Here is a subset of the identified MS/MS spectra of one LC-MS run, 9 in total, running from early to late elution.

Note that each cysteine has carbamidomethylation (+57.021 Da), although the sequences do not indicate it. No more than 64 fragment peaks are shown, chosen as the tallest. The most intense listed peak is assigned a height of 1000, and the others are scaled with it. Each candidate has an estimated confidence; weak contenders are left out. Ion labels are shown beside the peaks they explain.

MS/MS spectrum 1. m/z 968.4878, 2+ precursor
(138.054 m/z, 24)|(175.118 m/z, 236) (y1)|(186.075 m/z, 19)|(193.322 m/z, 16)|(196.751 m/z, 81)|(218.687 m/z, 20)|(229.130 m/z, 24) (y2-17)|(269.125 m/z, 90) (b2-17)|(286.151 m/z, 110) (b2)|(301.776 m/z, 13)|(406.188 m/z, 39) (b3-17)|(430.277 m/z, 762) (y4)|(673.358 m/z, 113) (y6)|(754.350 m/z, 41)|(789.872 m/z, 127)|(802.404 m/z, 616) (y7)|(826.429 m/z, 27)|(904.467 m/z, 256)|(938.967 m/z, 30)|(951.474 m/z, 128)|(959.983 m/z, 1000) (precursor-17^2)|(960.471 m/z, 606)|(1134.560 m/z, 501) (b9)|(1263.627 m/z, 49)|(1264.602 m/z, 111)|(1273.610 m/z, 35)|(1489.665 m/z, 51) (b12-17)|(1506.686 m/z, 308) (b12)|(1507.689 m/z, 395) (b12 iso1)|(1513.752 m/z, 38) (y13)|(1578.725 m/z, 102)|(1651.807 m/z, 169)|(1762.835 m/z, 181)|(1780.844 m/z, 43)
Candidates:
1. ERHLQNQIDEQDAIAR	high, 90%
Chemical formula: C79H130N28O29; Monoisotopic mass: 1934.9559 Da

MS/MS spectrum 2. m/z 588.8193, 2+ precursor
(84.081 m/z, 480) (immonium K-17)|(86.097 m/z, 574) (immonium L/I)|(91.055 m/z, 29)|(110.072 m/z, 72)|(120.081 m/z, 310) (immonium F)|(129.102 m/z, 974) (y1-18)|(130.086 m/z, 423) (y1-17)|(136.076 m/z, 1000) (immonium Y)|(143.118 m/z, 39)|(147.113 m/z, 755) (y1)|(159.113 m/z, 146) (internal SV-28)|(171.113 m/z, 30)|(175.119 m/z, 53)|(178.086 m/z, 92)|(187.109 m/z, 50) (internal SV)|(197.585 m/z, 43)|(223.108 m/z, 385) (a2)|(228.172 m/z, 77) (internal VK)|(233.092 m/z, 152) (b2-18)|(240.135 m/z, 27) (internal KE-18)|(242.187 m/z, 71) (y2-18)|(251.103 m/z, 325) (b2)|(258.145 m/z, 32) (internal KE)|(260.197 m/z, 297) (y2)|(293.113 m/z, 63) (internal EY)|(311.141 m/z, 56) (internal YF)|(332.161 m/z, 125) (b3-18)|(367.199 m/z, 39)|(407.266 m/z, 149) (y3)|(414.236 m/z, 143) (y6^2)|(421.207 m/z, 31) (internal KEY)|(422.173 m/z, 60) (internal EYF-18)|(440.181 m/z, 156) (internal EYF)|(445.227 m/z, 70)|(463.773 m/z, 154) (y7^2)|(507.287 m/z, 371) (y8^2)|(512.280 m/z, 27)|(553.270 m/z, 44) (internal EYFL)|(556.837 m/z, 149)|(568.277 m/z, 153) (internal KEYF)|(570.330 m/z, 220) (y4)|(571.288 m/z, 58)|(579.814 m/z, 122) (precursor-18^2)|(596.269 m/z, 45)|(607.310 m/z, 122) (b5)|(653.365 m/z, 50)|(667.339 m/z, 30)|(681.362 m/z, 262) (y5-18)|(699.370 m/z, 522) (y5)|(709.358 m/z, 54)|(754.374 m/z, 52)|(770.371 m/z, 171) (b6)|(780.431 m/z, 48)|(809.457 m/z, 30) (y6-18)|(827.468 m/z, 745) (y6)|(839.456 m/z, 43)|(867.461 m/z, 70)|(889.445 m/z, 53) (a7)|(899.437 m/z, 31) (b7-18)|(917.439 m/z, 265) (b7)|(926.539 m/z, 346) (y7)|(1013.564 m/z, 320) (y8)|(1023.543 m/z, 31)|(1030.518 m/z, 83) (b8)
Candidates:
1. YSVKEYFLK	very high, 99%
Chemical formula: C58H85N11O15; Monoisotopic mass: 1175.6227 Da

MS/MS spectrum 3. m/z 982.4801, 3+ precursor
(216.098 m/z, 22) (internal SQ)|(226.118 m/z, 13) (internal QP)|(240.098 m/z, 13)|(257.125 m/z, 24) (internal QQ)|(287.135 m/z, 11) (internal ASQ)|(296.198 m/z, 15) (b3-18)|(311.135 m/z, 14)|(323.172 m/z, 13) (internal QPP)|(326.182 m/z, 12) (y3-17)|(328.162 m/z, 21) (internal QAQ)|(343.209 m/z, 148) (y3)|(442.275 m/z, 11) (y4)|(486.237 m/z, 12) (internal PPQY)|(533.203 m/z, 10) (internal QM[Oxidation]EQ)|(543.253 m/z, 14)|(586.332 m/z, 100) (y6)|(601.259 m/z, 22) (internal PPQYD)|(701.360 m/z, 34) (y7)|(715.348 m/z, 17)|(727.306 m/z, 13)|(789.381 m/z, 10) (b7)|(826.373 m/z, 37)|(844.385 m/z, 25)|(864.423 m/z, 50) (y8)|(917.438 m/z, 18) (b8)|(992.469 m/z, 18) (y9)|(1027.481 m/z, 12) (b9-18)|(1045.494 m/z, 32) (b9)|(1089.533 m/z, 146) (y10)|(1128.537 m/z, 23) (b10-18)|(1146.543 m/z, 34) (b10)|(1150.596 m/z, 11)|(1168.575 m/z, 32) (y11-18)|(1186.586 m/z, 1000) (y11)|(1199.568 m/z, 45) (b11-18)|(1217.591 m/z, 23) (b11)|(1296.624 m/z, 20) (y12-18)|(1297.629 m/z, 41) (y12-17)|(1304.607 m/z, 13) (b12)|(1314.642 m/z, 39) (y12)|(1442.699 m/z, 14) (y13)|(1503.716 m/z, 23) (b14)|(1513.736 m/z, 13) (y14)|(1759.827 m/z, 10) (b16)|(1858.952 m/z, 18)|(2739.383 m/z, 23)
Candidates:
1. LSLAQM[Oxidation]EQQTASQAQQPPQYDGSVPAR	high, 90%
Chemical formula: C123H197N37O45S; Monoisotopic mass: 2944.3985 Da

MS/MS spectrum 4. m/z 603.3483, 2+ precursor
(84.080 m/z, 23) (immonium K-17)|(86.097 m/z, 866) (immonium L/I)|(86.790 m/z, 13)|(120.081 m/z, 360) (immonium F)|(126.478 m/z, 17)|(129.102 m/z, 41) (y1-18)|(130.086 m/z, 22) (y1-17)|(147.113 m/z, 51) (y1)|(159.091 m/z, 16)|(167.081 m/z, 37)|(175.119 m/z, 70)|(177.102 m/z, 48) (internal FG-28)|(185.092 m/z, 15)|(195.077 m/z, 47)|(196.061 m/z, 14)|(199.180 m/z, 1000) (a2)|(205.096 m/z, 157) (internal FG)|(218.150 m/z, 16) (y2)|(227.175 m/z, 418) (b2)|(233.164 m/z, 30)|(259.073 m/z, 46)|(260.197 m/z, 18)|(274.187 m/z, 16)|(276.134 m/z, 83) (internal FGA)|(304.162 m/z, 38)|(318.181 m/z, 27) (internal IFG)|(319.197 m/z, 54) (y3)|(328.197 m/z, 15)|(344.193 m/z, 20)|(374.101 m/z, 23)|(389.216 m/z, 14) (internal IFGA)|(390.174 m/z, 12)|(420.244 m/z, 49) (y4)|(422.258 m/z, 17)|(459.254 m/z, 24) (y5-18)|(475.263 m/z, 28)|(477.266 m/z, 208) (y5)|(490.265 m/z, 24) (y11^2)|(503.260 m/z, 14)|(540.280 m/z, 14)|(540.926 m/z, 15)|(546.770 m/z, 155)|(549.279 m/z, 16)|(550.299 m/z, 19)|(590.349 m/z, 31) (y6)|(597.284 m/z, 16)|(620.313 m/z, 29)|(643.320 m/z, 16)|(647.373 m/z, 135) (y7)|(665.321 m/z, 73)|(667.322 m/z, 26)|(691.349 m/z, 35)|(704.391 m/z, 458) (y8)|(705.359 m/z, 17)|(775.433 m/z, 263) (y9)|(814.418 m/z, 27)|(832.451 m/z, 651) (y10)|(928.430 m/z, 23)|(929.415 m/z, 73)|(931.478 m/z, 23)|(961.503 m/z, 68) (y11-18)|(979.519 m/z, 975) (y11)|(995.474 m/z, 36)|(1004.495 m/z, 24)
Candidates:
1. LIFGAGGIGTTAK	very high, 99%
Chemical formula: C55H92N14O16; Monoisotopic mass: 1204.6816 Da

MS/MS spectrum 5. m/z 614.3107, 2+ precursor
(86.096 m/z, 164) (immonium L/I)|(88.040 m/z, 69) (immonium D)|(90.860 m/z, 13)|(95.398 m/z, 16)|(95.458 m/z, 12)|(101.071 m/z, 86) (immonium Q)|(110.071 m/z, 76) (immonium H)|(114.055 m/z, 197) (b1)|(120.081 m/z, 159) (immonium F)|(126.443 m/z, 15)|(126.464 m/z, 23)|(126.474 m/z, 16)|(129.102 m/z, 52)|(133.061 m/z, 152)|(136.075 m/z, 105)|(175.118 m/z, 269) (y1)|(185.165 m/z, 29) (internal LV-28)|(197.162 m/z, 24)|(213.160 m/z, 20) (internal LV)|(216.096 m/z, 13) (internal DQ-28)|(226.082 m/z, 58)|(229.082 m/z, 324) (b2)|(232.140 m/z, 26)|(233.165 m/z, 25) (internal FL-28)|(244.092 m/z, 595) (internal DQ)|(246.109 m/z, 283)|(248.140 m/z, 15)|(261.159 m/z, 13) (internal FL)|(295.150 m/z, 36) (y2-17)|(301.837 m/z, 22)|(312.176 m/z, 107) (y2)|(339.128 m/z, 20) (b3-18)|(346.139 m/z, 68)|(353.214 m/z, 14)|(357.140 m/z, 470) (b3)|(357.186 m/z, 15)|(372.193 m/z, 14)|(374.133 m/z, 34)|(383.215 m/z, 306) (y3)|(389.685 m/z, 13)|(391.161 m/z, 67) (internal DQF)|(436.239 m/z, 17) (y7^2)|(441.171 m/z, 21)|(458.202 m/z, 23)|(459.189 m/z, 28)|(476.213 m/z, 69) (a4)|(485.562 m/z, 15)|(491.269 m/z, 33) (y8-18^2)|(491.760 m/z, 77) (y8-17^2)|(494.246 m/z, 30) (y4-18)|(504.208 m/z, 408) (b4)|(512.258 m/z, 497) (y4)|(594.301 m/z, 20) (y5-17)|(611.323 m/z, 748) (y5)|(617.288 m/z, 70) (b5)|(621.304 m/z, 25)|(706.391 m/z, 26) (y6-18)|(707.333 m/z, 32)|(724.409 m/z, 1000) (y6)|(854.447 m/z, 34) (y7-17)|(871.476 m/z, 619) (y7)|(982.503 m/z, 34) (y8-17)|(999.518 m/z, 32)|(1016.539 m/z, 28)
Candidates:
1. [Acetyl]-ADQFLVEAHR	very high, 99%
Chemical formula: C54H82N16O17; Monoisotopic mass: 1226.6044 Da

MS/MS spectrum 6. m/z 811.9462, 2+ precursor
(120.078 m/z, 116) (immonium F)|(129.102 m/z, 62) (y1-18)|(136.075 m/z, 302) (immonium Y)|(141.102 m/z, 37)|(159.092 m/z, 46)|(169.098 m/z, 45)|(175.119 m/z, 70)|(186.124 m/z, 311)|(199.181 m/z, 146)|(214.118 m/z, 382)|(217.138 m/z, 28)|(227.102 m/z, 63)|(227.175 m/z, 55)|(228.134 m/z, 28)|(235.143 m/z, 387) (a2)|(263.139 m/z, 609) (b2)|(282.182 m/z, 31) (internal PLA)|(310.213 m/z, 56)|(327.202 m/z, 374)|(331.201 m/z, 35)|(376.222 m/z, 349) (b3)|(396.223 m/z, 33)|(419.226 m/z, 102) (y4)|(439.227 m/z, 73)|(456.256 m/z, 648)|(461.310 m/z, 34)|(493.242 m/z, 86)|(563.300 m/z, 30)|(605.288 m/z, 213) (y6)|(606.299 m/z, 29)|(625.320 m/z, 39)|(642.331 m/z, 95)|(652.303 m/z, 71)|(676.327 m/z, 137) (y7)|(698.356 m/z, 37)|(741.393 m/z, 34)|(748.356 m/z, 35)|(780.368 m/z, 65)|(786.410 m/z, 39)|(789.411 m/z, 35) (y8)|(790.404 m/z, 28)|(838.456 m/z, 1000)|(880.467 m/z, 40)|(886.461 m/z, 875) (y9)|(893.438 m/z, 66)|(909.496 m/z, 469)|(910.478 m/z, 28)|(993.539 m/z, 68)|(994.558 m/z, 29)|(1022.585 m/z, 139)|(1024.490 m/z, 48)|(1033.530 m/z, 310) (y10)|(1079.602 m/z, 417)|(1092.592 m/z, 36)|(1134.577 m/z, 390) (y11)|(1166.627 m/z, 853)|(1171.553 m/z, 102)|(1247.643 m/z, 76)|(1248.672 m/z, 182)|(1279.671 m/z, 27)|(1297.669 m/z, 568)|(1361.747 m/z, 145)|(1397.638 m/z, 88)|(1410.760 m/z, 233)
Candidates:
1. YVLITFPLAGEGQSK	very high, 99%
Chemical formula: C76H119N17O22; Monoisotopic mass: 1621.8716 Da

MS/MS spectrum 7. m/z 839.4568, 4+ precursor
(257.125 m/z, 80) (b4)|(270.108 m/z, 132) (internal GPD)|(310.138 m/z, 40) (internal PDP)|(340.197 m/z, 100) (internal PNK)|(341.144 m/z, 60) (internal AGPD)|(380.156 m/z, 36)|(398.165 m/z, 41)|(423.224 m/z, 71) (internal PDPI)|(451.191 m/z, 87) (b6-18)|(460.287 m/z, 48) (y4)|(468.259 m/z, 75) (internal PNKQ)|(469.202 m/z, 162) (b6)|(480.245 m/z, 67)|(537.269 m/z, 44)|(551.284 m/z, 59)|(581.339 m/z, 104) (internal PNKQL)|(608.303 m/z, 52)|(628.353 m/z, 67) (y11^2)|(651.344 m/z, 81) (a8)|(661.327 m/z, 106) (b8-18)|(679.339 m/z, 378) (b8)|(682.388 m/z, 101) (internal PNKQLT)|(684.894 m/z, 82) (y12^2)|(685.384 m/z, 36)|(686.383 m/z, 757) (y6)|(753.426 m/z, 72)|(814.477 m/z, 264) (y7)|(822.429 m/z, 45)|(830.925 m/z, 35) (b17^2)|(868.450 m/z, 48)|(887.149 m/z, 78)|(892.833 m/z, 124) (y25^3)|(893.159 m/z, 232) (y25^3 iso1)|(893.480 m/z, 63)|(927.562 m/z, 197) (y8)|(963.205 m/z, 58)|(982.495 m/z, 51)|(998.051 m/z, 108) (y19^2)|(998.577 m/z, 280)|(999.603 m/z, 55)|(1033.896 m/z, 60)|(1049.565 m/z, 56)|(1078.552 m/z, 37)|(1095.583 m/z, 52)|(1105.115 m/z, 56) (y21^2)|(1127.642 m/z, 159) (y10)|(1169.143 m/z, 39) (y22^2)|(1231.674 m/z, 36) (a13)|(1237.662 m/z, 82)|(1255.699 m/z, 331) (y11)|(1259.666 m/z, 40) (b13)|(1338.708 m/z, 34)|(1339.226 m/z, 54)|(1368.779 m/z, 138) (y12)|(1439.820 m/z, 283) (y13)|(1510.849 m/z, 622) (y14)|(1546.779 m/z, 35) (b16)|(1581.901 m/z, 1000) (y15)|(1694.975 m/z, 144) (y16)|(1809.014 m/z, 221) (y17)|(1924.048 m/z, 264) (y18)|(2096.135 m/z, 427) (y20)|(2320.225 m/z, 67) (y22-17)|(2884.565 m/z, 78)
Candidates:
1. AGAGPDPIPNKQLTADNLAAAIQEALKPETLAR	very high, 99%
Chemical formula: C146H244N42O48; Monoisotopic mass: 3353.7943 Da

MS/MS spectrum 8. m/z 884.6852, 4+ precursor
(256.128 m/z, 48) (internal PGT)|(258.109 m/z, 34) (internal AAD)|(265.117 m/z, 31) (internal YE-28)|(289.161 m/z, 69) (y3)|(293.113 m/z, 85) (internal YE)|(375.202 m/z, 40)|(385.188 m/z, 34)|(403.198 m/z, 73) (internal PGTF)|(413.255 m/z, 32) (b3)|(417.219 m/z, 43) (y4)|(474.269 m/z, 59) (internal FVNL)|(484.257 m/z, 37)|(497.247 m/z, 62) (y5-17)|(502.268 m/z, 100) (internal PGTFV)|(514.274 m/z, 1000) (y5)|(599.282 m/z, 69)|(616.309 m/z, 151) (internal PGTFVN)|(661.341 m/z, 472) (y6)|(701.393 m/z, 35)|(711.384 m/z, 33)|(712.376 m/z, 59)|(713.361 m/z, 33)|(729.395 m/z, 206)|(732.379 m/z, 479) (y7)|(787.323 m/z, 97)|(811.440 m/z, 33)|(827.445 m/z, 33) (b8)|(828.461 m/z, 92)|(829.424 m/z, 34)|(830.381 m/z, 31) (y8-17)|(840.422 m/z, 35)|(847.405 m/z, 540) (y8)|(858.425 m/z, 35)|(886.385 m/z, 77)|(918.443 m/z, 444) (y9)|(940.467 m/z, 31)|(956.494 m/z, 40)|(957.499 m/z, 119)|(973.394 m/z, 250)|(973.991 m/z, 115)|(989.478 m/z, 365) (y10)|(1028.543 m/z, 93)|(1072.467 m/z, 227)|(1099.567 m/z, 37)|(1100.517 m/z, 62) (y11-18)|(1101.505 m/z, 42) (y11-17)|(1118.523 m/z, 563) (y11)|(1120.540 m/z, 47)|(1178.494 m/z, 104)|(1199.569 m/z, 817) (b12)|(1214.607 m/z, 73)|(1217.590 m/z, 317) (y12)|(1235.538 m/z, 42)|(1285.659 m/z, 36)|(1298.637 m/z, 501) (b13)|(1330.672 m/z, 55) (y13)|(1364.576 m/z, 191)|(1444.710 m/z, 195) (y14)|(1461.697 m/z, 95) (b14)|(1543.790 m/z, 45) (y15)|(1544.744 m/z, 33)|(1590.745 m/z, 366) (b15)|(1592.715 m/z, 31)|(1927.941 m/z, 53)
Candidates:
1. LIWGGKGDEGGEVYEPGTFVNLVEAADAFPQGGR	very high, 99%
Chemical formula: C159H235N41O51; Monoisotopic mass: 3534.7056 Da

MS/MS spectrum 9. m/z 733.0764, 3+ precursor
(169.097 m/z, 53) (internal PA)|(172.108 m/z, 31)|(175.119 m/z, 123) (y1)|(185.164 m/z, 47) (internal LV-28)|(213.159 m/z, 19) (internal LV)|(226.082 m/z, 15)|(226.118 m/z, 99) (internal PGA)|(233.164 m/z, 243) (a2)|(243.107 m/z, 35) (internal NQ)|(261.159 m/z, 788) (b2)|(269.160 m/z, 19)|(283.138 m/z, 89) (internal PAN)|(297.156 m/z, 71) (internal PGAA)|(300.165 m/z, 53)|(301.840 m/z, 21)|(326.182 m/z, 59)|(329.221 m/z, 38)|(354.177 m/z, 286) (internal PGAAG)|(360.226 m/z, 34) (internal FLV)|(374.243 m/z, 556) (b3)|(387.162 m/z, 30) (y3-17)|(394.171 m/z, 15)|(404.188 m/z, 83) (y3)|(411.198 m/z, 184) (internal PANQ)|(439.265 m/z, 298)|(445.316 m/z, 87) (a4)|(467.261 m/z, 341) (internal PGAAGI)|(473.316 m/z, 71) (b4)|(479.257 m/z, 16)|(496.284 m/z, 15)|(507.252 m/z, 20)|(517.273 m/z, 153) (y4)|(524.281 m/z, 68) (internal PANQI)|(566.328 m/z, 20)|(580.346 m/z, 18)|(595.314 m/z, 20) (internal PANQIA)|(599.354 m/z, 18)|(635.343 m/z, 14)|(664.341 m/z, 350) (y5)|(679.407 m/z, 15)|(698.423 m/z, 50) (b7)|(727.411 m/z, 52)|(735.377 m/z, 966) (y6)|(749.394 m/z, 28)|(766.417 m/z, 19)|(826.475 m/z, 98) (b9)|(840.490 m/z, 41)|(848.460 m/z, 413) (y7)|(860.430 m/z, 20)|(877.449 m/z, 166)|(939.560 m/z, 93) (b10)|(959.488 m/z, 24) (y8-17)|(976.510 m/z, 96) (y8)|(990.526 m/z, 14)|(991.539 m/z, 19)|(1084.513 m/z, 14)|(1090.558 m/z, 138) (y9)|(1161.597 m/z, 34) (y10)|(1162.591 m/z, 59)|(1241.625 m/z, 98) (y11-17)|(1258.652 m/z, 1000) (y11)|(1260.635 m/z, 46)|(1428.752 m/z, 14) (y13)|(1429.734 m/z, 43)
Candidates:
1. LFLVPGAAGIPANQIAFLNDR	very high, 99%
Chemical formula: C102H161N27O27; Monoisotopic mass: 2196.2055 Da

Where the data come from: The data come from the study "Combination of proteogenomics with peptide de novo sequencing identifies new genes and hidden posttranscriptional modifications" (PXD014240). The specimen is from Sordaria macrospora. Sample details: strain: R19027 (wild type); genotype: wild type; genome: PRJNA391581; material: mycelium; time: 7 days; medium: BMM liquid medium; method: trypsin digestion, pH 8. Proteolytic enzyme: trypsin.